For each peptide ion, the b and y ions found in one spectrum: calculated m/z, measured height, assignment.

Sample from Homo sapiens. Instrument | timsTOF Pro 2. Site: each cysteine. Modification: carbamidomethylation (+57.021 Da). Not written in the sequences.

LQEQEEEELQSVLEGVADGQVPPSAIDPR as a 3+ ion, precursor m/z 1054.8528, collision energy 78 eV
242.150 [100.0] "b2",
272.172 [91.6] "y2",
371.193 [78.3] "b3",
476.267 [39.8] "y9^2",
571.320 [49.4] "y5",
628.294 [54.2] "b5",
739.884 [44.6] "y15^2",
852.457 [84.3] "y8",
951.526 [94.0] "y9",
1079.584 [28.9] "y10",
1128.505 [57.8] "b9",
1136.606 [38.5] "y11",
1203.611 [36.1] "y23^2",
1251.633 [72.3] "y12",
1256.564 [69.9] "b10",
1442.665 [10.8] "b12",
1478.760 [37.4] "y15"

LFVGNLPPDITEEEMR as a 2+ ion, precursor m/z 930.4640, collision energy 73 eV
261.160 [34.3] "b2",
306.159 [53.4] "y2",
360.228 [3.8] "b3",
417.250 [16.1] "b4",
435.202 [16.1] "y3",
531.293 [10.9] "b5",
564.245 [45.2] "y4",
644.377 [28.4] "b6",
693.287 [18.1] "y5",
741.429 [6.5] "b7",
794.335 [10.3] "y6",
907.419 [27.4] "y7",
1022.446 [14.7] "y8",
1119.499 [36.7] "y9",
1216.551 [100.0] "y10",
1329.635 [2.2] "y11",
1443.678 [19.3] "y12",
1500.700 [17.9] "y13",
1599.768 [8.9] "y14",
1746.837 [4.6] "y15"

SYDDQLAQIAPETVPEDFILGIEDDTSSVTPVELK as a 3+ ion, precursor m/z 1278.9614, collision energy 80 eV
260.197 [66.2] "y2",
389.239 [54.7] "y3",
585.361 [100.0] "y5",
609.215 [44.6] "b5",
686.408 [67.6] "y6",
722.299 [45.3] "b6",
785.477 [38.1] "y7",
793.336 [44.6] "b7",
872.509 [43.9] "y8",
921.395 [7.2] "b8",
959.541 [23.7] "y9",
1034.479 [60.4] "b9",
1060.589 [19.4] "y10",
1105.516 [25.2] "b10",
1152.578 [66.9] "y21^2",
1175.615 [31.7] "y11",
1202.569 [36.0] "b11",
1290.642 [46.0] "y12",
1365.684 [54.7] "y25^2",
1401.203 [24.5] "y26^2",
1419.685 [46.0] "y13",
1531.728 [14.4] "b14",
1589.791 [38.8] "y15",
1702.875 [29.5] "y16"

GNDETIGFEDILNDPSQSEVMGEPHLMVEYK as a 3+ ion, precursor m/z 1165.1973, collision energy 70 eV
287.099 [50.0] "b3",
310.176 [46.0] "y2",
416.141 [76.0] "b4",
439.219 [36.0] "y3",
508.765 [83.0] "y8^2",
517.189 [85.0] "b5",
538.287 [46.0] "y4",
573.287 [75.0] "y9^2",
630.273 [86.0] "b6",
669.328 [100.0] "y5",
687.294 [43.0] "b7",
781.373 [39.0] "y13^2",
782.412 [26.0] "y6",
824.889 [55.0] "y14^2",
834.363 [71.0] "b8",
888.918 [57.0] "y15^2",
919.471 [42.0] "y7",
963.405 [45.0] "b9",
980.961 [44.0] "y17^2",
1016.523 [75.0] "y8",
1038.474 [55.0] "y18^2",
1078.432 [9.0] "b10",
1095.496 [52.0] "y19^2",
1152.038 [52.0] "y20^2",
1191.516 [66.0] "b11",
1202.587 [34.0] "y10",
1208.580 [27.0] "y21^2",
1266.093 [46.0] "y22^2",
1304.600 [51.0] "b12",
1330.615 [100.0] "y23^2",
1333.628 [48.0] "y11",
1404.149 [48.0] "y24^2",
1413.132 [53.0] "b26^2",
1432.660 [59.0] "y25^2",
1432.696 [9.0] "y12",
1533.670 [20.0] "b14",
1539.725 [38.0] "y27^2",
1561.739 [36.0] "y13",
1648.771 [9.0] "y14",
1960.914 [9.0] "y17"

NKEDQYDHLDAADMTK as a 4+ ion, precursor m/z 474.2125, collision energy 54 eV
243.145 [37.9] "b2",
248.160 [51.0] "y2",
308.140 [44.1] "b5^2",
372.188 [47.6] "b3",
376.168 [55.9] "y7^2",
379.201 [100.0] "y3",
447.185 [33.1] "b7^2",
487.215 [29.0] "b4",
494.228 [66.9] "y4",
565.265 [44.1] "y5",
636.302 [52.4] "y6",
640.285 [40.0] "y11^2",
751.329 [32.4] "y7",
826.349 [35.2] "y14^2",
864.413 [24.8] "y8"

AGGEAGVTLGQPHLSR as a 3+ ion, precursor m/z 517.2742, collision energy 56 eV
262.151 [73.2] "y2",
305.177 [63.8] "y5^2",
315.130 [52.0] "b4",
375.235 [44.9] "y3",
386.167 [10.2] "b5",
397.717 [7.1] "y7^2",
512.294 [100.0] "y4",
609.347 [93.7] "y5",
643.305 [51.2] "b8",
737.405 [60.6] "y6",
794.427 [23.6] "y7",
907.511 [31.5] "y8",
1008.559 [36.2] "y9"

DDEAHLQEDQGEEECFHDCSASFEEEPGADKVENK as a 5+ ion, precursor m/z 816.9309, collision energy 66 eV
231.061 [32.5] "b2",
261.156 [35.5] "y2",
341.146 [29.0] "b6^2",
360.104 [29.0] "b3",
390.198 [28.5] "y3",
431.141 [35.0] "b4",
479.254 [75.0] "y9^2",
489.267 [44.0] "y4",
568.200 [60.0] "b5",
608.296 [27.0] "y11^2",
617.362 [30.0] "y5",
619.750 [69.0] "b11^2",
672.818 [38.5] "y12^2",
681.284 [29.5] "b6",
732.389 [30.5] "y6",
789.868 [33.0] "y14^2",
803.426 [21.5] "y7",
809.342 [10.5] "b7",
860.447 [38.5] "y8",
938.385 [31.0] "b8",
957.500 [100.0] "y9",
1035.392 [10.0] "b17^2",
1053.412 [32.0] "b9",
1074.961 [37.5] "y19^2",
1086.543 [17.0] "y10",
1181.471 [21.5] "b10",
1215.585 [20.0] "y11",
1228.510 [25.0] "y21^2",
1238.492 [28.0] "b11",
1251.956 [51.5] "b21^2",
1344.628 [5.5] "y12",
1357.553 [16.0] "y23^2",
1367.535 [21.0] "b12",
1491.696 [16.5] "y13",
1514.614 [11.0] "y26^2",
1578.728 [33.0] "y14",
1736.797 [23.5] "y16"

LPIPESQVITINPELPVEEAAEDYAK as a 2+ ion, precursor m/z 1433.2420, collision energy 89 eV
381.213 [100.0] "y3",
496.240 [52.2] "y4",
625.283 [82.1] "y5",
696.320 [80.6] "y6",
864.483 [53.7] "b8",
977.567 [14.9] "b9",
1025.442 [58.2] "y9",
1191.698 [44.8] "b11",
1560.743 [34.3] "y14",
1888.917 [41.8] "y17"

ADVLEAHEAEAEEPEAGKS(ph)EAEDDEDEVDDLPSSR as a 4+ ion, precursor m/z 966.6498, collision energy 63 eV
187.071 [37.1] "b2",
262.151 [30.9] "y2",
286.140 [30.9] "b3",
349.183 [11.3] "y3",
399.224 [16.0] "b4",
446.236 [94.3] "y4",
528.266 [22.2] "b5",
559.320 [45.9] "y5",
599.304 [37.6] "b6",
633.286 [56.2] "b12^2",
674.347 [20.1] "y6",
736.362 [33.5] "b7",
789.374 [100.0] "y7",
810.855 [35.1] "b15^2",
846.348 [18.0] "y15^2",
846.373 [23.7] "b16^2",
865.405 [23.7] "b8",
874.884 [31.4] "b17^2",
888.442 [55.2] "y8",
936.442 [14.4] "b9",
1017.485 [18.6] "y9",
1022.431 [25.8] "b19^2",
1065.485 [30.4] "b10",
1086.952 [35.6] "b20^2",
1122.445 [23.7] "y20^2",
1122.471 [24.7] "b21^2",
1132.512 [15.0] "y10",
1136.522 [24.2] "b11",
1186.966 [33.5] "y21^2",
1186.992 [22.7] "b22^2",
1235.492 [32.0] "y22^2",
1265.564 [29.4] "b12",
1376.581 [4.6] "y12",
1394.607 [34.5] "b13",
1424.054 [32.0] "b26^2",
1488.575 [4.6] "b27^2",
1491.608 [21.7] "y13",
1620.651 [41.2] "y14",
1620.702 [12.9] "b15",
1653.136 [15.5] "b30^2",
1748.761 [4.6] "b17"

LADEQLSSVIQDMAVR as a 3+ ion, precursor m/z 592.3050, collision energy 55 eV
185.128 [17.0] "b2",
274.187 [24.8] "y2",
300.155 [40.9] "b3",
345.224 [32.7] "y3",
429.198 [26.4] "b4",
466.255 [17.3] "y8^2",
476.265 [34.0] "y4",
557.257 [25.5] "b5",
591.292 [100.0] "y5",
670.341 [21.1] "b6",
719.350 [84.3] "y6",
757.373 [17.6] "b7",
832.435 [38.1] "y7",
844.405 [6.9] "b8",
931.503 [18.6] "y8",
1018.535 [6.9] "y9",
1105.567 [17.6] "y10",
1218.651 [2.8] "y11"

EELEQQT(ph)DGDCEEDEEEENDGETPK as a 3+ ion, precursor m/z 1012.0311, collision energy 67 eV
244.166 [46.7] "y2",
259.092 [42.4] "b2",
345.213 [77.7] "y3",
372.177 [18.4] "b3",
445.199 [24.6] "y8^2",
474.256 [30.8] "y4",
501.219 [19.6] "b4",
509.720 [17.9] "y9^2",
531.277 [100.0] "y5",
574.241 [16.4] "y10^2",
629.278 [35.5] "b5",
638.762 [32.3] "y11^2",
646.304 [41.7] "y6",
696.276 [16.4] "y12^2",
757.336 [46.1] "b6",
760.347 [31.8] "y7",
760.797 [16.6] "y13^2",
825.318 [15.4] "y14^2",
889.390 [60.8] "y8",
905.334 [21.3] "y15^2",
938.350 [13.9] "b7",
962.847 [21.3] "y16^2",
991.358 [16.4] "y17^2",
1018.432 [54.8] "y9",
1053.377 [2.5] "b8",
1110.399 [5.5] "b9",
1147.475 [20.6] "y10",
1203.408 [16.6] "y20^2",
1225.426 [11.4] "b10",
1267.437 [12.2] "y21^2",
1276.518 [22.8] "y11",
1385.456 [17.6] "b11",
1388.500 [5.2] "y23^2",
1391.544 [27.1] "y12",
1514.499 [13.1] "b12",
1520.587 [12.4] "y13",
1643.542 [10.9] "b13",
1649.630 [9.9] "y14",
1758.568 [9.4] "b14",
1809.660 [2.2] "y15",
1887.611 [12.4] "b15"

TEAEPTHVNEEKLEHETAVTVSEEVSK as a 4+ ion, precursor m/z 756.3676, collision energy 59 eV
231.098 [57.4] "b2",
234.145 [59.7] "y2",
302.135 [49.6] "b3",
333.213 [41.1] "y3",
431.177 [73.6] "b4",
462.256 [18.6] "y4",
490.228 [41.9] "b9^2",
528.230 [79.1] "b5",
591.298 [74.4] "y5",
619.270 [49.6] "b11^2",
629.278 [52.7] "b6",
639.825 [69.0] "y12^2",
678.330 [100.0] "y6",
708.354 [51.2] "y13^2",
766.337 [34.9] "b7",
772.876 [63.6] "y14^2",
777.399 [50.4] "y7",
865.405 [23.3] "b8",
872.910 [71.3] "b15^2",
878.447 [76.0] "y8",
937.432 [53.5] "b16^2",
957.986 [37.2] "y17^2",
977.515 [25.6] "y9",
979.448 [46.5] "b9",
987.956 [45.7] "b17^2",
1022.508 [39.5] "y18^2",
1023.474 [45.0] "b18^2",
1048.552 [35.7] "y10",
1079.529 [71.3] "y19^2",
1108.491 [27.9] "b10",
1129.063 [23.3] "y20^2",
1149.600 [39.5] "y11",
1197.593 [28.7] "y21^2",
1248.117 [65.9] "y22^2",
1278.642 [46.5] "y12",
1296.643 [41.9] "y23^2",
1415.701 [36.4] "y13",
1544.744 [22.5] "y14"

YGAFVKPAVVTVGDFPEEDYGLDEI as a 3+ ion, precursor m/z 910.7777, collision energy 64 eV
292.129 [75.0] "b3",
439.198 [100.0] "b4",
538.266 [59.5] "b5",
666.361 [38.1] "b6",
709.340 [45.2] "y6",
933.519 [42.8] "b9",
1032.588 [47.6] "b10",
1179.505 [25.0] "y10",
1232.704 [46.4] "b12",
1326.574 [33.3] "y11",
1551.821 [42.8] "b15"

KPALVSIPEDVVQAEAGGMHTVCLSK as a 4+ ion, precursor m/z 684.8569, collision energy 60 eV
226.155 [48.6] "b2",
347.229 [72.5] "y3",
410.276 [52.3] "b4",
468.282 [33.9] "b9^2",
507.260 [55.0] "y4",
509.345 [10.1] "b5",
596.377 [46.8] "b6",
707.376 [39.5] "y6",
709.461 [100.0] "b7",
794.385 [59.6] "y15^2",
824.451 [52.3] "b16^2",
844.435 [32.1] "y7",
1032.496 [70.7] "y9",
1089.518 [35.8] "y10",
1149.651 [32.1] "b11",
1488.693 [36.7] "y14",
1587.762 [35.8] "y15"